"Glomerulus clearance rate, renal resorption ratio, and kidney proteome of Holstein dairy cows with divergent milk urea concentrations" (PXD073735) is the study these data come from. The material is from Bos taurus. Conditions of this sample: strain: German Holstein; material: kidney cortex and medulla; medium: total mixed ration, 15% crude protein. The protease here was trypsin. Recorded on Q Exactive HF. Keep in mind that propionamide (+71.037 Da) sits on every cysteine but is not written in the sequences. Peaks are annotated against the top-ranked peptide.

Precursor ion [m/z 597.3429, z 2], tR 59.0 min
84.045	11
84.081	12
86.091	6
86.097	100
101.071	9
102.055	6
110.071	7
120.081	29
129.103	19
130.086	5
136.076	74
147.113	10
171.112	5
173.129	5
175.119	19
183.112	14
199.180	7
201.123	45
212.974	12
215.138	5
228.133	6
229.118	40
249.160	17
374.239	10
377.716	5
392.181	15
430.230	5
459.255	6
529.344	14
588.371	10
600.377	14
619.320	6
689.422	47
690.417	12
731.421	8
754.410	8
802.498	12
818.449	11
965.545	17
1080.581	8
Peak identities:
86.097,imm L/I
136.076,imm Y
689.422,y6
201.123,a2
229.118,b2
129.103,y1-H2O
392.181,b3
802.498,y7
84.081,imm K-NH3
374.239,y3
588.371,y5
147.113,y1
228.133,internal LN
430.230,internal TTLN
215.138,internal IT
130.086,y1-NH3
Best candidate: LDYITTLNIK 99%
Modified residues: none; Chemical formula: C55H92N12O17; Precursor error: +0.8 ppm; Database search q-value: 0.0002; Protein: Amino acid transporter heavy chain SLC3A1 (SLC3A1, Q3SZF7); Organism: Bos taurus; Residues the ladder does not order: L1-D2, T6-L7, N8-I9